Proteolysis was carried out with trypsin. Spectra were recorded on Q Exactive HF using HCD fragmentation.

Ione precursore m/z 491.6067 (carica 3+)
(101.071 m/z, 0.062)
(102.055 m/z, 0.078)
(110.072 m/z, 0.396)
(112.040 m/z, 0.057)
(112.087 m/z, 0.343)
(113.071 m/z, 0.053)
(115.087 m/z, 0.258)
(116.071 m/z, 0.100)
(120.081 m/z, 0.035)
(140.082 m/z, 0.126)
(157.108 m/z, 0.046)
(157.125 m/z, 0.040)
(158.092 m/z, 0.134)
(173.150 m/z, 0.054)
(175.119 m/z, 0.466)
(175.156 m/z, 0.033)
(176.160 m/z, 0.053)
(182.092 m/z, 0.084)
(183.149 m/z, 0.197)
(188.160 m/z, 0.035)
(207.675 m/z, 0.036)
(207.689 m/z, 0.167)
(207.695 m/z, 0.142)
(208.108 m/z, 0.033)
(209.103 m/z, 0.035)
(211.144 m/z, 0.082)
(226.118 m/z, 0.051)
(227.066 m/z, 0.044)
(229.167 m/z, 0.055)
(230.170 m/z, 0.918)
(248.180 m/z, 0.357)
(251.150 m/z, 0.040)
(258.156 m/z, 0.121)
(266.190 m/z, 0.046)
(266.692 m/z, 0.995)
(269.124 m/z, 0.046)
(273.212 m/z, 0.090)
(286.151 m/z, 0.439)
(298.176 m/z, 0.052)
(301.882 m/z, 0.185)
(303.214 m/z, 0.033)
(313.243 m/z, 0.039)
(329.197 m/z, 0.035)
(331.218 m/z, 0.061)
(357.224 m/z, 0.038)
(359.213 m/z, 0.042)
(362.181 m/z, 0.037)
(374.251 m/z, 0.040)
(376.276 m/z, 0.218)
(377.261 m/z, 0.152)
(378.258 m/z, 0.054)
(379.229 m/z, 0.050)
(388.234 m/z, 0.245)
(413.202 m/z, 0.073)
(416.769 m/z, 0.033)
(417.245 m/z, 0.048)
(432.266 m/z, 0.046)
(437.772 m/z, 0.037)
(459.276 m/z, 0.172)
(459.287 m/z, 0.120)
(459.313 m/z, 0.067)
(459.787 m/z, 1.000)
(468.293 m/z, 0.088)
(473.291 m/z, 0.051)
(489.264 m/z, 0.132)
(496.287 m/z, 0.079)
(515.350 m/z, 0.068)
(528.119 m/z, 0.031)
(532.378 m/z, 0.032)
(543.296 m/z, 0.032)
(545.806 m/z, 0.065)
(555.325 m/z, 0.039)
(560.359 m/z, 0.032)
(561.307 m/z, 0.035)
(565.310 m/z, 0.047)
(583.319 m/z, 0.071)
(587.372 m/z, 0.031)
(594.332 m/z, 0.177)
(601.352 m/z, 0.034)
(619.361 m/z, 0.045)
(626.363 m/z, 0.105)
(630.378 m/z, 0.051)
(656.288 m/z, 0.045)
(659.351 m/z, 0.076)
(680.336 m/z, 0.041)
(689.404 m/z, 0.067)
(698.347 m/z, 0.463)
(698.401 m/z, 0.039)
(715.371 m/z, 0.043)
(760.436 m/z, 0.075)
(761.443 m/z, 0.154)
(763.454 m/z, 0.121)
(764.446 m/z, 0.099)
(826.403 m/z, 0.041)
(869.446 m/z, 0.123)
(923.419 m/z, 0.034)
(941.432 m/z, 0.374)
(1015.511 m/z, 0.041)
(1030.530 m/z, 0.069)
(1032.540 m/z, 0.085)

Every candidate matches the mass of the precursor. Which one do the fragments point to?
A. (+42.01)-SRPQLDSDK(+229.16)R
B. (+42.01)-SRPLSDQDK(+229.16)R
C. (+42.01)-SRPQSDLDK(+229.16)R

B

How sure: 99%
Peak annotations: immonium Q 101.07, a1 102.06, immonium R-NH3 112.09, y1-H2O 157.11, y1-NH3 158.09, y1 175.12, whole tag 230.17, a2 258.16, y2 2+ 266.69, b2-NH3 269.12, b2 286.15, PLS internal 298.18, y4-H2O 2+ 379.23, y4 2+ 388.23, PLSD internal 413.20, a4 468.29, y6 2+ 489.26, b4 496.29, y2-NH3 515.35, y2 532.38, y7 2+ 545.81, a5 555.33, b5-H2O 565.31, b5 583.32, y8 2+ 594.33, QDK(+229.16) internal 601.35, y3-NH3 630.38, PLSDQD internal 656.29, b6-H2O 680.34, b6 698.35, b7 826.40, b8-H2O 923.42, b8 941.43